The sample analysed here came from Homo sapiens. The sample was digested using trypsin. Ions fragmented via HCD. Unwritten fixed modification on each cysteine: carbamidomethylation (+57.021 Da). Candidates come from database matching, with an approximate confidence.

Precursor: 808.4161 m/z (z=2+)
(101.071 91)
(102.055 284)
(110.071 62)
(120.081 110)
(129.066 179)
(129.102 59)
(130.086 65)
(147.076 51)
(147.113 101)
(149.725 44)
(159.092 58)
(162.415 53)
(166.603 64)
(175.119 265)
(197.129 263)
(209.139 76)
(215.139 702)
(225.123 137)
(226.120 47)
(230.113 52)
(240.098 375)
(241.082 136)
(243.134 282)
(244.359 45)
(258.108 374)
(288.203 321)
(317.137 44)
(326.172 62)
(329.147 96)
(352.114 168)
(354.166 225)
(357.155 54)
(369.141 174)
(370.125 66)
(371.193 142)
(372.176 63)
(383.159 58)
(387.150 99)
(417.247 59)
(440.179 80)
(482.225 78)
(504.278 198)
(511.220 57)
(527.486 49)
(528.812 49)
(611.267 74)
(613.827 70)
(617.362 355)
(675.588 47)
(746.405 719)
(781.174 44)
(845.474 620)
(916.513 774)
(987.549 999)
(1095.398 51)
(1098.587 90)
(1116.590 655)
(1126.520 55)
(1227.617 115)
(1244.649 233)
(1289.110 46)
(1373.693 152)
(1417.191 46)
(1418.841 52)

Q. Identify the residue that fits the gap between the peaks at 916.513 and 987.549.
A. That is a gap of 71.036, so it matches alanine (A) (residue mass 71.037).

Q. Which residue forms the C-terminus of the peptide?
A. Arginine [R].

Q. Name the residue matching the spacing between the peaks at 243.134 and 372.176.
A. Measured gap 129.042 versus residue mass 129.043: a match to glutamate (E).

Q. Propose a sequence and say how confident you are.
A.
1) EIEQEAAVELSQ[Deamidated]LR: near certain

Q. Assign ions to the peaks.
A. {"101.071": "imm(Q)", "102.055": "a1", "175.119": "y1", "215.139": "a2", "225.123": "b2-H2O", "230.113": "int(EQ-CO)", "240.098": "int(EQ-H2O)", "243.134": "b2", "258.108": "int(EQ)", "288.203": "y2", "329.147": "int(QEA)", "354.166": "b3-H2O", "369.141": "int(EQE-H2O)", "371.193": "int(IEQ)", "372.176": "b3", "387.150": "int(EQE)", "417.247": "y3", "482.225": "b4-H2O", "504.278": "y4", "611.267": "b5-H2O", "613.827": "y11-H2O^2", "617.362": "y5", "746.405": "y6", "845.474": "y7", "916.513": "y8", "987.549": "y9", "1098.587": "y10-H2O", "1116.590": "y10", "1227.617": "y11-NH3", "1244.649": "y11", "1373.693": "y12"}

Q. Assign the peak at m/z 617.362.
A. At m/z 617.362: y5, corresponding to the last 5 residues (LSQLR), charge 1+.